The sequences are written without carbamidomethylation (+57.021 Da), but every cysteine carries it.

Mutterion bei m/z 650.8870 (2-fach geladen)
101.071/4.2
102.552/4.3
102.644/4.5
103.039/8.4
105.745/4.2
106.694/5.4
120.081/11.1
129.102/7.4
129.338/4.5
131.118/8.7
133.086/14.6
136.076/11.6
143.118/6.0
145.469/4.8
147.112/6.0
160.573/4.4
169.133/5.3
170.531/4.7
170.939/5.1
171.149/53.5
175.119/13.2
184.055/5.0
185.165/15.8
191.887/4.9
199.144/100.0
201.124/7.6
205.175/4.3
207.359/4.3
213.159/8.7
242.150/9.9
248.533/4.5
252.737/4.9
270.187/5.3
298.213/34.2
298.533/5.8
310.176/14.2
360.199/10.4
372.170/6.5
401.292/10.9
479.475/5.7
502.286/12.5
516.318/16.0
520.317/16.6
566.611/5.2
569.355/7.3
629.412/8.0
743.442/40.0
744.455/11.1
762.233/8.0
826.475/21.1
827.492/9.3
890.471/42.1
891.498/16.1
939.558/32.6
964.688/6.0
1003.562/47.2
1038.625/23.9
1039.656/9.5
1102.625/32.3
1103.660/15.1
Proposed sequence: VVVLM(ox)NIDLLR (very high, 99%)
Share of listed intensity explained: 60%; Organism: Homo sapiens
Annotation:
a(2) 171.149
y(1) 175.119
internal VL-CO 185.165
b(2) 199.144
internal VL 213.159
b(3) 298.213
y(3) 401.292
y(8)++ 502.286
y(4) 516.318
y(6) 743.442
y(7)-CH4SO 826.475
y(7) 890.471
y(8)-CH4SO 939.558
y(8) 1003.562
y(9)-CH4SO 1038.625
y(9) 1102.625

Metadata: organism=Homo sapiens. The digest was prepared with trypsin. The fragmentation method was HCD.